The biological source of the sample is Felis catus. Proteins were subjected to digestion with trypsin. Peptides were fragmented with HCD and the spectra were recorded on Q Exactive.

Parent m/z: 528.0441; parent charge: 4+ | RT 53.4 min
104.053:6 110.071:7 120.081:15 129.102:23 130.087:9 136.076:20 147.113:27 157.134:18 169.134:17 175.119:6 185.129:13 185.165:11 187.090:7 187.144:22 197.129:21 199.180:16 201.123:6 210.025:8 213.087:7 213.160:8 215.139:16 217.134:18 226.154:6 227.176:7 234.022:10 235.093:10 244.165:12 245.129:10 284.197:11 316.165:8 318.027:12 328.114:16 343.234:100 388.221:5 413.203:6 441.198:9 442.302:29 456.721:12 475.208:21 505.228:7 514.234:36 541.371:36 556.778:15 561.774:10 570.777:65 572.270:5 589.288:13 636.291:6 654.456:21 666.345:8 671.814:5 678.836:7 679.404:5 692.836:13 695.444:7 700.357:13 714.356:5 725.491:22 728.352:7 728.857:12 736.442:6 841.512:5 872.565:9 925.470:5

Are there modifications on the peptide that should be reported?
Yes, namely carbamidomethylation on C4.

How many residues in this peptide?
19 amino acid residues.

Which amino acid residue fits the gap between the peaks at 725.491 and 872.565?
The interval measures 147.074 and matches phenylalanine (F), residue mass 147.068.

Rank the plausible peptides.
GRTC[Carbamidomethyl]PKPDDLPFAIVVPVK
Conf.: confident, 99%

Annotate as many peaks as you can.
147.113 is y1 | 343.234 is y3 | 442.302 is y4 | 541.371 is y5 | 654.456 is y6 | 725.491 is y7 | 872.565 is y8 | 475.208 is b4 | 700.357 is b6 | 456.721 is b8^2+ | 514.234 is b9^2+ | 570.777 is b10^2+ | 413.203 is b11^3+ | 692.836 is b12^2+ | 728.352 is b13^2+ | 129.102 is y1-H2O | 130.087 is y1-NH3 | 505.228 is b9-H2O^2+ | 561.774 is b10-H2O^2+ | 157.134 is AI-CO internal | 169.134 is VP-CO internal | 185.129 is AI internal | 185.165 is IV-CO internal | 197.129 is VP internal | 213.087 is PD internal | 213.160 is IV internal | 217.134 is PF-CO internal | 226.154 is PK internal | 245.129 is PF internal | 284.197 is AIV internal | 316.165 is PFA internal | 328.114 is PDD internal | 441.198 is PDDL internal | 666.345 is PKPDDL internal | 120.081 is immonium F | 728.857 is b13^2+ isotope

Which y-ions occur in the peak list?
y1, y3, y4, y5, y6, y7 and y8.